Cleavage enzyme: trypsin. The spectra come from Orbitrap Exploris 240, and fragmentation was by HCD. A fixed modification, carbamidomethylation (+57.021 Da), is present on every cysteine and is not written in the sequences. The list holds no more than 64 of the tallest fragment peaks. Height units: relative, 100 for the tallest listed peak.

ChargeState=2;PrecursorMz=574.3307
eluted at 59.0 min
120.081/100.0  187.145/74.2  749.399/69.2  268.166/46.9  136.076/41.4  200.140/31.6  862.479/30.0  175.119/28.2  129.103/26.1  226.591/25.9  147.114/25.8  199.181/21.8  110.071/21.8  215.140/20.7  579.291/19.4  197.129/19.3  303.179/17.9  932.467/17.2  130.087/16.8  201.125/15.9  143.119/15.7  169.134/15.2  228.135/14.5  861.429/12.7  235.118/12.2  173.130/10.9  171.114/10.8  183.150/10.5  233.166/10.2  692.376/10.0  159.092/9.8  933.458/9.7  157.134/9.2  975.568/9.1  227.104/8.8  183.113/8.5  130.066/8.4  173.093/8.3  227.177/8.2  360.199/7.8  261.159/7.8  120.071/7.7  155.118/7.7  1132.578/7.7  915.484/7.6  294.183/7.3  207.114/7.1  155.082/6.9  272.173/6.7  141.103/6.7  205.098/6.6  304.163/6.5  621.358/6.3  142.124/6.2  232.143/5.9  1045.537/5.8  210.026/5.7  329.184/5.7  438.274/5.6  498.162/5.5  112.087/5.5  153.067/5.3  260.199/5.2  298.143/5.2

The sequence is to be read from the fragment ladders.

At charge 2+, a precursor m/z of 574.3307 gives a neutral mass of 1146.647 Da.

The y ladder begins at 19.018 (water plus a proton) and is read from the C-terminus:
y1 175.119: +156.101 = R
y2 232.143: +57.024 = G
y3 303.179: +71.036 = A
y5 579.291: +276.112 = a gap consistent with E + F
y6 692.376: +113.085 = L/I
y7 749.399: +57.023 = G
y8 862.479: +113.080 = L/I
y9 975.568: +113.089 = L/I
Mass difference, last y ion to MH+: 172.09 = a gap consistent with A + T

What the steps support is [172.09]LLGL[276.112]AGR; they leave the rest open. Mass does not tell L from I, so L stands for either.

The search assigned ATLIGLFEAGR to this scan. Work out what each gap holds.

AT weighs 172.085, for the gap of 172.09.
FE weighs 276.111, for the gap of 276.112.
The peptide's calculated mass is 1146.640 Da.

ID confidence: 99%
Peak assignments: immonium R-NH3 = 112.087; immonium F = 120.081; b2-H2O = 155.082; b2 = 173.093; y1 = 175.119; y2 = 232.143; b3-H2O = 268.166; y3 = 303.179; b5-H2O = 438.274; y5 = 579.291; y6 = 692.376; y7 = 749.399; y8 = 862.479; y9 = 975.568